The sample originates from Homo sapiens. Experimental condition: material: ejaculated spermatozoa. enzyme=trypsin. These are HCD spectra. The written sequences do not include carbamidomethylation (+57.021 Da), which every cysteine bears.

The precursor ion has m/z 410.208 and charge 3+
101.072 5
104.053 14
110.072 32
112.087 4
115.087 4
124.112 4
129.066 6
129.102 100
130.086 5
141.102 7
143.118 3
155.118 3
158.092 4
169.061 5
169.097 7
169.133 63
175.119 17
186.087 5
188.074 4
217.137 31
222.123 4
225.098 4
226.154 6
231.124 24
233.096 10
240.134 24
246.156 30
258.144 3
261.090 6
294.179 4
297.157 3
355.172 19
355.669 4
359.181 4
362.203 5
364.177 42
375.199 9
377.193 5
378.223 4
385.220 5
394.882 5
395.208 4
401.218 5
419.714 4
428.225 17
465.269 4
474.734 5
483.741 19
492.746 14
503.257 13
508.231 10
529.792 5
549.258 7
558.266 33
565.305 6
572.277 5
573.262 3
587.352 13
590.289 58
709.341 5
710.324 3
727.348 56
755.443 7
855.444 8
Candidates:
- LMEKHSQEAR	99%
Modified residues: none; Calculated monoisotopic mass: 1227.6030 Da; Explained intensity: 58%; Protein match: Spermatogenesis-associated protein 33 (SPATA33, Q96N06); Measured neutral mass: 1227.602 Da
Annotation:
101.072 5 Q immonium
104.053 14 M immonium
110.072 32 H immonium
112.087 4 R-NH3 immonium
115.087 4 n/a
124.112 4 n/a
129.066 6 n/a
129.102 100 n/a
130.086 5 n/a
141.102 7 n/a
143.118 3 n/a
155.118 3 n/a
158.092 4 y(1)-NH3
169.061 5 n/a
169.097 7 n/a
169.133 63 n/a
175.119 17 y(1)
186.087 5 n/a
188.074 4 n/a
217.137 31 a(2)
222.123 4 n/a
225.098 4 int HS
226.154 6 n/a
231.124 24 n/a
233.096 10 int ME-CO
240.134 24 int EK-H2O
246.156 30 y(2)
258.144 3 int EK
261.090 6 int ME
294.179 4 n/a
297.157 3 n/a
355.172 19 b(6)-NH3^2
355.669 4 n/a
359.181 4 n/a
362.203 5 n/a
364.177 42 y(6)^2
375.199 9 y(3)
377.193 5 n/a
378.223 4 n/a
385.220 5 n/a
394.882 5 n/a
395.208 4 n/a
401.218 5 n/a
419.714 4 y(7)-NH3^2
428.225 17 y(7)^2
465.269 4 n/a
474.734 5 n/a
483.741 19 y(8)-H2O^2
492.746 14 y(8)^2
503.257 13 y(4)
508.231 10 n/a
529.792 5 n/a
549.258 7 y(9)-H2O^2
558.266 33 y(9)^2
565.305 6 n/a
572.277 5 y(5)-H2O
573.262 3 y(5)-NH3
587.352 13 n/a
590.289 58 y(5)
709.341 5 n/a
710.324 3 y(6)-NH3
727.348 56 y(6)
755.443 7 n/a
855.444 8 y(7)